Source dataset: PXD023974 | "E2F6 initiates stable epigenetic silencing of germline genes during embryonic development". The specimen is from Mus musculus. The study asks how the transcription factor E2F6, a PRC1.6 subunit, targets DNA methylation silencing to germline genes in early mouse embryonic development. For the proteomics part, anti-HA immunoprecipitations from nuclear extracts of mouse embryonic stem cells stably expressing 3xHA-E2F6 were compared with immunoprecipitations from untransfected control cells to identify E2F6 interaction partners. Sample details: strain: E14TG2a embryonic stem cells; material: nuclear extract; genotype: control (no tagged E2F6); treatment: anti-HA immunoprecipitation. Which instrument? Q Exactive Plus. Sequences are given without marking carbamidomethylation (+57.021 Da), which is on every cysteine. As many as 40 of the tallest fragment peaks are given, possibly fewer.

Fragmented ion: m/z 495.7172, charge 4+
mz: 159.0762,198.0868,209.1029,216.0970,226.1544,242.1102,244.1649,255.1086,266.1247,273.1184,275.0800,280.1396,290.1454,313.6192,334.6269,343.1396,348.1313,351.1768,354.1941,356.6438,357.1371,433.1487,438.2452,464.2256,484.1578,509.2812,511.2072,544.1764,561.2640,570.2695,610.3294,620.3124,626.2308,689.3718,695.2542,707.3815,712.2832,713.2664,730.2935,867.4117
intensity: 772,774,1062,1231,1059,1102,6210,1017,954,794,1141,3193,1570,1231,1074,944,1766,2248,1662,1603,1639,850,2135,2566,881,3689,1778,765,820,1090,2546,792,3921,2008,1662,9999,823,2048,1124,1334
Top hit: AAHACDSQGTNCPTAGHPK
Chance of being right: 0.99
Mods: only the fixed ones; Molecular formula: C78H122N28O29S2; Calculated monoisotopic mass: 1978.8374 Da; Error: +1.2 ppm; Intensity explained: 87%; Protein: Ubiquitin carboxyl-terminal hydrolase 36 (Usp36, B1AQJ2); Position in protein: 630-648; Organism: Mus musculus
Fragment annotation: 159.0762 = internal GT; 198.0868 = internal SQ-18; 209.1029 = internal AH; 216.0970 = internal SQ; 226.1544 = y2-18; 244.1649 = y2; 255.1086 = internal SQG-18; 266.1247 = internal AGH; 273.1184 = internal SQG; 275.0800 = internal NC; 280.1396 = b3; 313.6192 = b6^2; 348.1313 = b7-18^2; 351.1768 = b4; 354.1941 = y7^2; 357.1371 = b7^2; 433.1487 = internal GTNC; 438.2452 = y4; 464.2256 = internal PTAGH; 484.1578 = internal HACD; 509.2812 = y5; 511.2072 = b5; 561.2640 = y11-18^2; 570.2695 = y11^2; 610.3294 = y6; 626.2308 = b6; 689.3718 = y7-18; 695.2542 = b7-18; 707.3815 = y7; 713.2664 = b7; 867.4117 = y8